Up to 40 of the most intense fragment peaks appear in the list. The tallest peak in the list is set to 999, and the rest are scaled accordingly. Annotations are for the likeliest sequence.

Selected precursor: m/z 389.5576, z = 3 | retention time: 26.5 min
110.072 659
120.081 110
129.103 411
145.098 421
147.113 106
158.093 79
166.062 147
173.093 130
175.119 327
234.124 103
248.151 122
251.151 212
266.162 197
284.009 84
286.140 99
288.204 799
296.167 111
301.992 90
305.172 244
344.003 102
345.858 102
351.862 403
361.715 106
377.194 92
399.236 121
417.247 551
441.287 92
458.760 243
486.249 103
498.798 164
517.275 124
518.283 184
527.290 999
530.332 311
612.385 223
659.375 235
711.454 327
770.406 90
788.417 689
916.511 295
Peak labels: 527.290 [y_8++] | 288.204 [y_2+] | 788.417 [y_6+] | 110.072 [Imm-H] | 417.247 [y_3+] | 351.862 [y_8+++] | 175.119 [y_1+] | 530.332 [y_4+] | 916.511 [y_7+] | 458.760 [y_7++] | 659.375 [y_5+] | 251.151 [b_2+] | 266.162 [internal HK] | 518.283 [y_8-H2O++] | 399.236 [y_3-H2O+] | 770.406 [y_6-H2O+] | 158.093 [y_1-NH3+]
Best hit: IHKEELELR
Estimated confidence: firm
PTMs: none
Elemental formula: C51H87N15O16
Theoretical neutral mass: 1165.6455 Da
Mass error: +4.7 ppm
Protein match: Serine/threonine-protein phosphatase with EF-hands 1 (PPEF1, O14829)
Residues: 73-81
Order not shown by the fragments: none

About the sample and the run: The sample analysed here came from Homo sapiens. The fragmentation method was HCD.